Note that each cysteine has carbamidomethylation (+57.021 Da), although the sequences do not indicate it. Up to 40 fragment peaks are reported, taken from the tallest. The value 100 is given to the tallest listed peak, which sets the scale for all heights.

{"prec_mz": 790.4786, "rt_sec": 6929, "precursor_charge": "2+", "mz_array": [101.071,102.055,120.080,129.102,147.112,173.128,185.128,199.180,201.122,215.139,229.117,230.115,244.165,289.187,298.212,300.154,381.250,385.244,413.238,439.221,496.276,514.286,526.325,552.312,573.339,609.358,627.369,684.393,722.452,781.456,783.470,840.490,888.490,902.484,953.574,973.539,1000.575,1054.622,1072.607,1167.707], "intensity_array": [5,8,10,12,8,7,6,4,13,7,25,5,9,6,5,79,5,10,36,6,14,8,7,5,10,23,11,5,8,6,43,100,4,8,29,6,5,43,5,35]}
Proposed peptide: DLAILTLGPIGNIAAK (90%)
PTMs: none
Chemical formula: C72H126N18O21
Matched intensity: 80%
From protein: 1-deoxy-D-xylulose-5-phosphate synthase (dxs, A0AB37M9E9)
Location: 514-529
Protein's organism: Bacteroides intestinalis
Annotation: y1 at 147.112, y3 at 289.187, y6 at 573.339, y8 at 783.470, y9 at 840.490, y10 at 953.574, y11 at 1054.622, y12 at 1167.707, b2 at 229.117, b3 at 300.154, b4 at 413.238, b5 at 526.325, b6 at 627.369, y1-H2O at 129.102, y4-NH3 at 385.244, b6-H2O at 609.358, a2 at 201.122, internal-LA at 185.128, internal-LT at 215.139, internal-LAI at 298.212, internal-LGPI at 381.250

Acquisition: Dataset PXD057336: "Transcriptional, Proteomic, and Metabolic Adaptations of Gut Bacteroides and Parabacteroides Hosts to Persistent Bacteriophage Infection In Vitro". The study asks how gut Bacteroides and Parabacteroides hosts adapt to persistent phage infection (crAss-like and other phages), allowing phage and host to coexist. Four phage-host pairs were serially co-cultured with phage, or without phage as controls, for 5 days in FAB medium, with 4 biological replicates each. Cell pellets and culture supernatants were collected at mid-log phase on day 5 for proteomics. Digestion: trypsin. Which instrument and fragmentation? Orbitrap Exploris 480 and HCD.